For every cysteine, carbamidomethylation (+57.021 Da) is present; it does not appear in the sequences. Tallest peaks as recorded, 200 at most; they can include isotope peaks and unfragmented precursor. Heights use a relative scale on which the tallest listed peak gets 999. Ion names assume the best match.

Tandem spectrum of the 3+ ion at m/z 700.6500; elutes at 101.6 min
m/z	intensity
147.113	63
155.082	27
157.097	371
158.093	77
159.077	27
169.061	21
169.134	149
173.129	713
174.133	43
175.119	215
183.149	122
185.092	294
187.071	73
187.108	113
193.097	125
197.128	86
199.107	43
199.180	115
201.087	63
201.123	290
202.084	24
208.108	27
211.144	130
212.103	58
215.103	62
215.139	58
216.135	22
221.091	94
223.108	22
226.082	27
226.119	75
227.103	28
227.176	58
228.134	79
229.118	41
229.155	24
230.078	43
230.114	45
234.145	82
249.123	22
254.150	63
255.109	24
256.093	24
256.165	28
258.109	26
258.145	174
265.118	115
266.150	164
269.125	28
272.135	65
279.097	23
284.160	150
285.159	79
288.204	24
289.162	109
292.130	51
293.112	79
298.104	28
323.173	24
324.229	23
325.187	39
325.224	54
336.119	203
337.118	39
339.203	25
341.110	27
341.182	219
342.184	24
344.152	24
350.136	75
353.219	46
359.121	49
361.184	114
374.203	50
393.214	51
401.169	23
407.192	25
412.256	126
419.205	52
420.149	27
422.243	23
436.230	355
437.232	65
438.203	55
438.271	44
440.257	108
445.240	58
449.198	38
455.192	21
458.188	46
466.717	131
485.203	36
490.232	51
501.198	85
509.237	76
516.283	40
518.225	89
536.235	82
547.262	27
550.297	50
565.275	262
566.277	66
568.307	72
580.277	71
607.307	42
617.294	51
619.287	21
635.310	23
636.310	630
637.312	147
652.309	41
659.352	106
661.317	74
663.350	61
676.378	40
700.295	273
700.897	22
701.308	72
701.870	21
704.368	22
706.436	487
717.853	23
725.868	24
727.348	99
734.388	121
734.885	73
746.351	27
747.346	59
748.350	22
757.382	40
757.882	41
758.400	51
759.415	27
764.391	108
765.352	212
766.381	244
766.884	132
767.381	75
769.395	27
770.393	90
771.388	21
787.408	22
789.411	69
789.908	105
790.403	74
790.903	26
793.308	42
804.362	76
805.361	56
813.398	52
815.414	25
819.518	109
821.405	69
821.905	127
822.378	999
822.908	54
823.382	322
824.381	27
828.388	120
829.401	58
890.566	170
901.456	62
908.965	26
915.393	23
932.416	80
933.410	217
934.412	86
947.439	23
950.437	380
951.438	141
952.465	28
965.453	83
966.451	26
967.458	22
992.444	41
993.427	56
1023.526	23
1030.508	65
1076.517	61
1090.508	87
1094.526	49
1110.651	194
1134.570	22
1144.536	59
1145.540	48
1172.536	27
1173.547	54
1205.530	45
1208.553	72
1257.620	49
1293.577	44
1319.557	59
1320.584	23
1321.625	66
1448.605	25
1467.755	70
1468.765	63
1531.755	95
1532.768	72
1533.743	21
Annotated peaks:
ion	m/z
y1-NH3	158.09
internal GE-CO	159.08
internal GE-H2O	169.06
a2	173.13
a2 M+1	174.13
y1	175.12
internal GE	187.07
internal DV-CO	187.11
internal GY-CO	193.10
internal EA	201.09
b2	201.12
internal ND-CO	202.08
internal DV	215.10
internal GY	221.09
internal VE	229.12
internal ND	230.08
internal GEA	258.11
b3	258.15
y2-NH3	272.14
internal YD	279.10
y2	289.16
internal GYD	336.12
internal END-H2O	341.11
internal END	359.12
y3-NH3	419.21
y3	436.23
y3 M+1	437.23
internal DVEN	458.19
y8-H2O 2+	466.72
b5-H2O	518.23
b5	536.24
y4-H2O	547.26
y4	565.28
y4 M+1	566.28
a6	607.31
b6-H2O	617.29
y5-NH3	619.29
b6	635.31
y5	636.31
y5 M+1	637.31
y6-H2O	747.35
y6-H2O M+1	748.35
y6	765.35
y7-H2O	804.36
y7-H2O M+1	805.36
y7	822.38
y7 M+1	823.38
y7 M+2	824.38
y8-H2O	932.42
y8-NH3	933.41
y8-NH3 M+1	934.41
y8	950.44
y8 M+1	951.44
y11-NH3	1319.56
y12-NH3	1448.61
Suggested sequence: SLGYDVENDR[Deamidated]QGEAEFNR - 0.98
Modified residues: citrullination on R10 | Chemical formula: C87H130N26O35 | Error: +4.3 ppm | Explained intensity: 43% | Bond coverage: 12 of 17 | Stretches of unproven order: S1-L2, Y4-D5, E7-R10

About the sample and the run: Sample from Homo sapiens. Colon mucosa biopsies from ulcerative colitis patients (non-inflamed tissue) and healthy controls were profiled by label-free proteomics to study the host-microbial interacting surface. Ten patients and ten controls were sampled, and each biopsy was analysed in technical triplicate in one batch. The sample: material: colon mucosa biopsy (sigmoid); clinical group: ulcerative colitis (non-inflamed tissue); method: nanoLC C18, Q Exactive Plus, positive DDA, label-free. Ions fragmented via HCD.